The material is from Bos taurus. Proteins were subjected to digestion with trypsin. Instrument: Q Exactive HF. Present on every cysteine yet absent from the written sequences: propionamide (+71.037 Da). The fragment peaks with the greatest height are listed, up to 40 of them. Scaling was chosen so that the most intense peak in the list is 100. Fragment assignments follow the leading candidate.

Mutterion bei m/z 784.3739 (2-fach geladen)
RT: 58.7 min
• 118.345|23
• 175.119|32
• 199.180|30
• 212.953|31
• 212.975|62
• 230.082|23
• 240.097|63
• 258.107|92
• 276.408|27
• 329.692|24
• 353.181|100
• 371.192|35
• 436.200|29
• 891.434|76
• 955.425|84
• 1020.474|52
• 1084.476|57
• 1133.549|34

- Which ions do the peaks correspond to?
  y1 +R 175.119
y3 +NM[Oxidation] 436.200
y8 955.425
y9 +E 1084.476
b2 +EQ 258.107
b3 +L 371.192
y8-CH4SO 891.434
y9-CH4SO 1020.474
y10-CH4SO 1133.549
b2-H2O 240.097
b3-H2O 353.181

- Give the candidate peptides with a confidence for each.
  EQLLEGDFTVNM[Oxidation]R (99%)

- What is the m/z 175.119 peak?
  m/z 175.119 is labelled y1, which refers to the last residue (R), charge 1+.

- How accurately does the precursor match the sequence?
  Compared with the calculated m/z (784.3747), the error amounts to -1.0 ppm.

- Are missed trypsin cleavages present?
  There are none.

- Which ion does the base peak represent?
  Ion: b3-H2O. m/z: 353.181. Corresponds to the first 3 residues (EQL), charge 1+ after loss of water.